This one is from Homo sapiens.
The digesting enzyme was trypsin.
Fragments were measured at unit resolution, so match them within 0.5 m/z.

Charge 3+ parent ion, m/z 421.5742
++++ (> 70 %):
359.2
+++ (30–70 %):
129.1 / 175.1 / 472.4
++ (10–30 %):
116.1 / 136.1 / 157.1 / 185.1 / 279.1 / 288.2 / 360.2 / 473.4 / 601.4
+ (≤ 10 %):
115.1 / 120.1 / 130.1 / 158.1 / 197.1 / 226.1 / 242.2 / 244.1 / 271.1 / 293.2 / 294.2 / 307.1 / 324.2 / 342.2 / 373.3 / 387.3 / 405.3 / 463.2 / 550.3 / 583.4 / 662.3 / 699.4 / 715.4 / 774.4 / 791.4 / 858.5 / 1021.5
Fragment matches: 175.1 (y1), 288.2 (y2), 359.2 (y3), 472.4 (y4), 601.4 (y5), 715.4 (y6), 858.5 (y7), 1021.5 (y8), 242.2 (b2), 405.3 (b3), 662.3 (b5), 791.4 (b6), 157.1 (y1-H2O), 271.1 (y2-NH3), 342.2 (y3-NH3), 583.4 (y5-H2O), 774.4 (b6-NH3), 136.1 (imm Y), 360.2 (y3 13C), 473.4 (y4 13C)
Candidate peptides:
1. LKYE(+14.02)NELALR - 90%
Mods: methylation on E4
Molecular formula: C57H95N15O17
Calculated monoisotopic mass: 1261.7030 Da
Matched intensity: 68%
Cleavages seen: 8 of 9
Neutral mass: 1261.701 Da
Order taken from the database: L1-K2